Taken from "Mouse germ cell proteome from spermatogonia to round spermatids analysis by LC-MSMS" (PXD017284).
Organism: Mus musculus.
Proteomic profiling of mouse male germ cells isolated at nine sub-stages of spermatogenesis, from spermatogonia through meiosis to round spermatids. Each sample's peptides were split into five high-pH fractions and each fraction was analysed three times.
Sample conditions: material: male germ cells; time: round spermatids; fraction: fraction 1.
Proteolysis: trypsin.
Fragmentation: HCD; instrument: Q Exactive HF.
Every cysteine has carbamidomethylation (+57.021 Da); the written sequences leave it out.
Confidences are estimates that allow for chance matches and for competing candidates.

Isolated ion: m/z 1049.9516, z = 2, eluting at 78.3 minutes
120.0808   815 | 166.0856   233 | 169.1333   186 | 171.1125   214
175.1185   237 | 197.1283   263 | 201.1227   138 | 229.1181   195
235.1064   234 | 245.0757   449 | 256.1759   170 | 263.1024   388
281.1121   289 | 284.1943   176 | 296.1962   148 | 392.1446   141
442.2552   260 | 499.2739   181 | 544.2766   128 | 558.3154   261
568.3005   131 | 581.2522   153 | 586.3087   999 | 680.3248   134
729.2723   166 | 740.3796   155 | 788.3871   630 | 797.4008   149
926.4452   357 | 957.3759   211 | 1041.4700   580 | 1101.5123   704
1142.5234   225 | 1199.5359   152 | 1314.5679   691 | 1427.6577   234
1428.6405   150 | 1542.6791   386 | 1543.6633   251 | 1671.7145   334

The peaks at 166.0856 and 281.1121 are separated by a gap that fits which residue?
Gap of 115.0265 observed, consistent with residue mass 115.0269 for aspartate (D).

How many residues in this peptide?
A total of 19 residues.

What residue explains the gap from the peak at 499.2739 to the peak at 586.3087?
For a gap of 87.0348, the match is serine (S), with residue mass 87.0320.

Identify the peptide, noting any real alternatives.
RVWGSPGGEDTGDLDEFDF
Certainty: secure, 99%

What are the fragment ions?
120.0808 F immonium; 166.0856 y_1; 201.1227 DL-CO internal; 229.1181 DL internal; 245.0757 ED internal; 256.1759 b_2; 263.1024 y_2-H2O; 281.1121 y_2; 392.1446 DEF internal; 442.2552 b_3; 499.2739 b_4; 558.3154 a_5; 568.3005 b_5-H2O; 586.3087 b_5; 740.3796 b_7; 797.4008 b_8; 926.4452 b_9; 957.3759 y_8; 1041.4700 b_10; 1142.5234 b_11; 1199.5359 b_12; 1314.5679 b_13; 1427.6577 b_14; 1542.6791 b_15; 1671.7145 b_16

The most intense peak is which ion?
The peak at m/z 586.3087 belongs to b_5, i.e. the first 5 residues (RVWGS), charge 1+.